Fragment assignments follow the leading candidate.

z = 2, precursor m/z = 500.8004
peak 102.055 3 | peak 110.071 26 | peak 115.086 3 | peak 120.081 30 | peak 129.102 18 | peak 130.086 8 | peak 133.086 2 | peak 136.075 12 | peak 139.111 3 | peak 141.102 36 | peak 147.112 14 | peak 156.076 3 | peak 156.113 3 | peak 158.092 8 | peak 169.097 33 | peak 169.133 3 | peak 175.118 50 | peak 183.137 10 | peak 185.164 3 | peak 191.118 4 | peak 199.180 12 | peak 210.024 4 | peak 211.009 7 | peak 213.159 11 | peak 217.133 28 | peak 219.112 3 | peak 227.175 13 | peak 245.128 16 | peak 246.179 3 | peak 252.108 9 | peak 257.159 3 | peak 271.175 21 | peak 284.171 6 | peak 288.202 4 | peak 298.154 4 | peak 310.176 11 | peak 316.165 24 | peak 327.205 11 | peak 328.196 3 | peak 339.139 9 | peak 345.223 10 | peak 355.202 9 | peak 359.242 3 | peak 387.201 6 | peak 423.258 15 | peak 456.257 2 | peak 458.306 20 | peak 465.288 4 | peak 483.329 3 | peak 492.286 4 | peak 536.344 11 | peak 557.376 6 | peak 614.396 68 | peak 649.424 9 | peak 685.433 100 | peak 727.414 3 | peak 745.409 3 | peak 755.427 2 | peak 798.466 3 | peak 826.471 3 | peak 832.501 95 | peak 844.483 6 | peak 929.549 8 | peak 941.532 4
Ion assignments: 175.118 is y1 | 288.202 is y2 | 345.223 is y3 | 458.306 is y4 | 557.376 is y5 | 614.396 is y6 | 685.433 is y7 | 832.501 is y8 | 929.549 is y9 | 169.097 is b2 | 316.165 is b3 | 387.201 is b4 | 826.471 is b9 | 158.092 is y1-NH3 | 271.175 is y2-NH3 | 328.196 is y3-NH3 | 298.154 is b3-H2O | 141.102 is a2 | 492.286 is prec-NH3 2+ | 185.164 is int(VI-CO) | 191.118 is int(FA-CO) | 213.159 is int(VI) | 217.133 is int(PF-CO) | 219.112 is int(FA) | 245.128 is int(PF) | 120.081 is immonium F
Rank 1: APFAGVIGIR
Conf.: firm
Precursor mass error: -0.3 ppm | Explained intensity: 69% | Bonds covered: 9 of 9 | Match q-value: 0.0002 | Organism: Vibrio cholerae | Neutral mass: 999.586 Da | Order not fixed by the main ion series: none

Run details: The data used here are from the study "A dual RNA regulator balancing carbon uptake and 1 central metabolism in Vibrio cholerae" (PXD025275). Source species: Vibrio cholerae O1 biovar El Tor str. N16961. The sample: material: cell lysate immunoprecipitate; genotype: wild type with SPA-tagged vcdP over-expression plasmid; treatment: anti-FLAG pull-down; medium: LB; time: mid-log phase. Digestion enzyme: trypsin. The instrument in this experiment was Q Exactive Plus; ions were fragmented by HCD.